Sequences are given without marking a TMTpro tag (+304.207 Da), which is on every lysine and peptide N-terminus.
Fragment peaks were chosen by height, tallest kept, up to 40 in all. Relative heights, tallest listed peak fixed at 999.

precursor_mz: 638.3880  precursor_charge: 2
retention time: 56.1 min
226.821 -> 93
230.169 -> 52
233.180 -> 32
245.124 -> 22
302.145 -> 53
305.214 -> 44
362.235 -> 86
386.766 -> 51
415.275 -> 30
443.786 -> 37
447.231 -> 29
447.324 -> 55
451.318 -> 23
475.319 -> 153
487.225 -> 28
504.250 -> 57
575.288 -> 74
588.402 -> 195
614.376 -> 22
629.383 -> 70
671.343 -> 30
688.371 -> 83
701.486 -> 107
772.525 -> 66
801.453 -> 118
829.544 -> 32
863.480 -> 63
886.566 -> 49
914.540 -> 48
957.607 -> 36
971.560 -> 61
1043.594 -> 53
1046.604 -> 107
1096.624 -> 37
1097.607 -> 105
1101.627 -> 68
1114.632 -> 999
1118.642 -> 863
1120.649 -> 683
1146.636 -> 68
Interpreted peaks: 447.23 (y5); 504.25 (y6); 575.29 (y7); 688.37 (y8); 801.45 (y9); 914.54 (y10); 362.24 (b1); 475.32 (b2); 588.40 (b3); 701.49 (b4); 772.53 (b5); 829.54 (b6); 886.57 (b7); 957.61 (b8); 245.12 (y2-NH3); 302.15 (y3-NH3); 487.23 (y6-NH3); 671.34 (y8-NH3); 447.32 (a2); 629.38 (precursor-H2O^2); 305.21 (cleaved tag)
Rank 1: GIILAGGAGSR
Estimated confidence: very high
Calculated monoisotopic mass: 1274.7631 Da | Precursor mass error: -1.3 ppm | Matched intensity: 29% | Backbone bonds with an ion: 8 of 10 | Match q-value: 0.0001 | Protein: Glucose-1-phosphate thymidylyltransferase (rfbA, Q6MLY3) | Neutral mass: 1274.761 Da

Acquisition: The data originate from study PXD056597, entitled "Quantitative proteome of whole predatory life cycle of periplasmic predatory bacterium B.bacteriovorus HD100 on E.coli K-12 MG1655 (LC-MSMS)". This one is from Bdellovibrio bacteriovorus HD100. The sample: strain: HD100 and K-12 MG1655; material: cell pellet; genotype: wild type; medium: Ca/HEPES buffer. The peptides result from digestion with trypsin. Recorded on Orbitrap Fusion Lumos.